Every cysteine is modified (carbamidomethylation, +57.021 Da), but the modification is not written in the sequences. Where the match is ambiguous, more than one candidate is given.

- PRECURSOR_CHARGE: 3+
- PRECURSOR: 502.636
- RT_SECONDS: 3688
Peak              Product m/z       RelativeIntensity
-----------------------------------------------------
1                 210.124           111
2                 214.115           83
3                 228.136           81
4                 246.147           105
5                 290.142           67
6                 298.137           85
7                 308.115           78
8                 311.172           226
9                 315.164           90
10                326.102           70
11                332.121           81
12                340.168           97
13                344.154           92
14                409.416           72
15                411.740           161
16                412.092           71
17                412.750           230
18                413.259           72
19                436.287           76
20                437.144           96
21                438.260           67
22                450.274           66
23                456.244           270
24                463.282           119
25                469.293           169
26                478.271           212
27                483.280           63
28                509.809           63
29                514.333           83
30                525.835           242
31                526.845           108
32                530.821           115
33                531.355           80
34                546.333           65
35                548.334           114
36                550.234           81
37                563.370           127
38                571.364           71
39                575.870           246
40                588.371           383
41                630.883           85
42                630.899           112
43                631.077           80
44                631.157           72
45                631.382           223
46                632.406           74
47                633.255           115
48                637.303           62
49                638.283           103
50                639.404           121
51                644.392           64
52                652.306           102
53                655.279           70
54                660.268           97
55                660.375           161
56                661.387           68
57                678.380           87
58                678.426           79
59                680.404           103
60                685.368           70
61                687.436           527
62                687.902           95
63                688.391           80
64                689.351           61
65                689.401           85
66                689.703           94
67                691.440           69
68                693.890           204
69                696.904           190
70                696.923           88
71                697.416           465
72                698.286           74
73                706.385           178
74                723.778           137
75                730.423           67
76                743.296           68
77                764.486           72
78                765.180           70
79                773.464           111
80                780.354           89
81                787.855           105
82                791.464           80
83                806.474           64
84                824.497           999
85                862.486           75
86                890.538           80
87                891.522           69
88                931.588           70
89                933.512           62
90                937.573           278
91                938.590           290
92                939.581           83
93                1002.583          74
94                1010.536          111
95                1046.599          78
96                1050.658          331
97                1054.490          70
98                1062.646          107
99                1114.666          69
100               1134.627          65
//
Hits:
1. LDQVIIHVGALSLK, probability 99%
Molecular formula: C69H120N18O19
Monoisotopic mass: 1504.8977 Da
Bond coverage: 10 of 13
From protein: N-acetylneuraminate lyase (NPL, Q9BXD5)
Organism: Homo sapiens
Peak annotations: internal-VGA = 228.136; y8++ = 412.750; b4 = 456.244; y9++ = 469.293; y5-NH3 = 514.333; y10++ = 525.835; y5 = 531.355; y6 = 588.371; y12-NH3++ = 630.883; y12++ = 639.404; b13++ = 680.404; y7 = 687.436; y13-H2O++ = 687.902; y13-NH3++ = 688.391; y13++ = 696.923; y8-H2O = 806.474; y8 = 824.497; y9 = 937.573; b10 = 1046.599; y10 = 1050.658

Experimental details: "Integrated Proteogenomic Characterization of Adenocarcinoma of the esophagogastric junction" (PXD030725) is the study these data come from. Species sampled: Homo sapiens. Experimental condition: material: esophagogastric junction tissue. Digestion protease: trypsin. Spectrometer: autoflex.